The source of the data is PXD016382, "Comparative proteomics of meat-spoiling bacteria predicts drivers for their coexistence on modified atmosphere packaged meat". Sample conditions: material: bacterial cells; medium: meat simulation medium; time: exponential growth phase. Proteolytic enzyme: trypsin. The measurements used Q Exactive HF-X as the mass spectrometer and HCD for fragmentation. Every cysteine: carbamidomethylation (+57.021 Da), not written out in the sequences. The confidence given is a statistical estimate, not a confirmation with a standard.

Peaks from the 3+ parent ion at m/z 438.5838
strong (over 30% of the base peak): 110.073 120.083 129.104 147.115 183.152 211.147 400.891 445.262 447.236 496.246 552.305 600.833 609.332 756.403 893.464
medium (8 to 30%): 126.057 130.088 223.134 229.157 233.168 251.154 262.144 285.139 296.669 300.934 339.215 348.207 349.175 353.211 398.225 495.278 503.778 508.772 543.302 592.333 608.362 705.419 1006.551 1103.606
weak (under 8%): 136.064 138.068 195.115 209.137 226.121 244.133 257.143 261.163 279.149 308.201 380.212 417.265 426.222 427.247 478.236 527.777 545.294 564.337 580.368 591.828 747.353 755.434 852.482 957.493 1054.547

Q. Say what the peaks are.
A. y1 = 147.115, y2 = 262.144, y3 = 349.175, y4 = 496.246, y5 = 609.332, y6 = 756.403, y7 = 893.464, y7(2+) = 447.236, y8 = 1006.551, y8(2+) = 503.778, y9 = 1103.606, y9(2+) = 552.305, y10(2+) = 600.833, y10(3+) = 400.891, b2 = 211.147, b3 = 308.201, b6 = 705.419, b6(2+) = 353.211, y1-H2O = 129.104, y1-NH3 = 130.088, y2-H2O = 244.133, y4-H2O = 478.236, y9-H2O(2+) = 543.302, y10-H2O(2+) = 591.828, a2 = 183.152, internal PP = 195.115, internal FI-CO = 233.168, internal LH = 251.154, internal HF-CO = 257.143, internal FI = 261.163, internal HF = 285.139, internal PLH = 348.207, internal LHF = 398.225, internal PPLH = 445.262, internal PLHF = 495.278, internal HFIF = 545.294, internal PPLHF = 592.333, internal PLHFI = 608.362, internal PLHFIF = 755.434, H immonium = 110.073, F immonium = 120.083

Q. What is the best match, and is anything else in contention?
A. LPPLHFIFSDK
Confidence: good, 90%
Next best: -